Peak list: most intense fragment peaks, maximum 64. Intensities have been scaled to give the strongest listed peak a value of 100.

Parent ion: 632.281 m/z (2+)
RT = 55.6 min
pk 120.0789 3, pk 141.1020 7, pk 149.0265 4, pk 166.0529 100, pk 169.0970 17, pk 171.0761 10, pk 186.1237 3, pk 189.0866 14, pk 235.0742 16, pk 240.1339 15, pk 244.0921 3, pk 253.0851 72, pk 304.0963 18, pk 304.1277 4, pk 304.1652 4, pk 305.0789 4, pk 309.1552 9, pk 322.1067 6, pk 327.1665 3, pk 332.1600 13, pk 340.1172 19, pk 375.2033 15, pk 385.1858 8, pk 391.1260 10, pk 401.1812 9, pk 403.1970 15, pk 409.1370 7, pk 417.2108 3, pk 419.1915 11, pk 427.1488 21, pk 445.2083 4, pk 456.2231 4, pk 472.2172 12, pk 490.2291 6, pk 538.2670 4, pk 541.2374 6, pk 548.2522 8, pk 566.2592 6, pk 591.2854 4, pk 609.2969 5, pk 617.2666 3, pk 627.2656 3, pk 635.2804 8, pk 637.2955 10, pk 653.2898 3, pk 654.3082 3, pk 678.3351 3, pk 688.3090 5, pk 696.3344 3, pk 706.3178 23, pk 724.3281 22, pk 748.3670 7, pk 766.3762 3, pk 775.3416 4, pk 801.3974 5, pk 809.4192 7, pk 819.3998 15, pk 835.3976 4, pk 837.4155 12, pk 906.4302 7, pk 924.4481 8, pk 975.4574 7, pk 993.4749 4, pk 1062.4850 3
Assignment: APAYSFSISSSM(ox) - very high
Chemical formula: C55H82N12O20S; Backbone bonds with an ion: 10 of 11; From protein: Sterol regulatory element-binding protein 1 (SREBF1, P36956); Observed mass: 1262.547 Da
Labelled peaks: {"imm. F": 120.08, "a2": 141.10, "y1": 166.05, "b2": 169.10, "y2-CH4SO": 189.09, "y2-H2O": 235.07, "b3": 240.13, "y2": 253.09, "y3-H2O": 322.11, "internal-PAY": 332.16, "y3": 340.12, "a4": 375.20, "b4-H2O": 385.19, "b4": 403.20, "y4-H2O": 409.14, "internal-PAYS": 419.19, "y4": 427.15, "b5-H2O": 472.22, "b5": 490.23, "internal-PAYSF": 566.26, "y6": 627.27, "b6": 637.30, "internal-PAYSFS": 653.29, "a7": 696.33, "b7-H2O": 706.32, "b7": 724.33, "a8": 809.42, "b8-H2O": 819.40, "b8": 837.42, "b9-H2O": 906.43, "b9": 924.45, "b10-H2O": 993.47}

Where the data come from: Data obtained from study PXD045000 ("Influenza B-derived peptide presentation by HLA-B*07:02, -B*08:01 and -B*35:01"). Organism(s): Homo sapiens. Recorded for this sample: strain: C1R.B*07:02; material: B-lymphoblastoid cells; genotype: transfected with HLA-B*07:02; treatment: uninfected; extract: HLA class I peptides immunopurified with W6/32 antibody; fraction: pool 2. Digestion enzyme: none used. Acquisition instrument: Q Exactive.